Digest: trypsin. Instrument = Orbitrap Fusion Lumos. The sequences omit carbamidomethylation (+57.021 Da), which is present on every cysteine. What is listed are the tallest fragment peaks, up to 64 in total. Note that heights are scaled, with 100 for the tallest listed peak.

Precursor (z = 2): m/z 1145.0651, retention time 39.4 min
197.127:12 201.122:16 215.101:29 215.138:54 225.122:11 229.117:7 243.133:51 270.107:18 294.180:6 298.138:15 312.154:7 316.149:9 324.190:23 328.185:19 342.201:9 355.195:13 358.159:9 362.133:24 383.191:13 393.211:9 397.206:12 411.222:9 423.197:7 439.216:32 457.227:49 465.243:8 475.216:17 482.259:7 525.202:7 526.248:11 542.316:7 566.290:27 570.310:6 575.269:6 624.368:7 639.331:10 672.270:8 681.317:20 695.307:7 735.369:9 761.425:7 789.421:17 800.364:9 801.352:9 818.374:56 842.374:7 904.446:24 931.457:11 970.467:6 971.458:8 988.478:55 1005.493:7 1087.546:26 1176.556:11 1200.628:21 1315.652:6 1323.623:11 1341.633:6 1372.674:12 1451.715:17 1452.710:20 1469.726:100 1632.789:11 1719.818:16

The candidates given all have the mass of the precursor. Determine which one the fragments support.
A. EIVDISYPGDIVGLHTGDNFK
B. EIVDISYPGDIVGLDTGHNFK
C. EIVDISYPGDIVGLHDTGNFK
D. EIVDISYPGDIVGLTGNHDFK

The answer is C, EIVDISYPGDIVGLHDTGNFK. Ion types: b and y; matched: 17 for A, 16 for B, 19 for C and 16 for D.

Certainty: confident
Marked peaks:
- 294.180: y2 +FK
- 465.243: y4 +GN
- 566.290: y5 +T
- 681.317: y6 +D
- 818.374: y7 +H
- 931.457: y8 +L
- 988.478: y9 +G
- 1087.546: y10 +V
- 1200.628: y11 +I
- 1315.652: y12 +D
- 1372.674: y13 +G
- 1469.726: y14 +P
- 735.369: y14^2
- 1632.789: y15 +Y
- 1719.818: y16 +S
- 243.133: b2 +EI
- 342.201: b3 +V
- 457.227: b4 +D
- 570.310: b5 +I
- 800.364: y7-H2O
- 801.352: y7-NH3
- 970.467: y9-H2O
- 971.458: y9-NH3
- 1451.715: y14-H2O
- 1452.710: y14-NH3
- 225.122: b2-H2O
- 324.190: b3-H2O
- 439.216: b4-H2O
- 639.331: b6-H2O
- 215.138: a2
- 542.316: a5
- 201.122: internal IS
- 215.101: internal VD
- 229.117: internal DI
- 270.107: internal PGD
- 298.138: internal DIS-H2O
- 316.149: internal DIS
- 328.185: internal IVD
- 383.191: internal PGDI
- 423.197: internal GLHD
- 482.259: internal PGDIV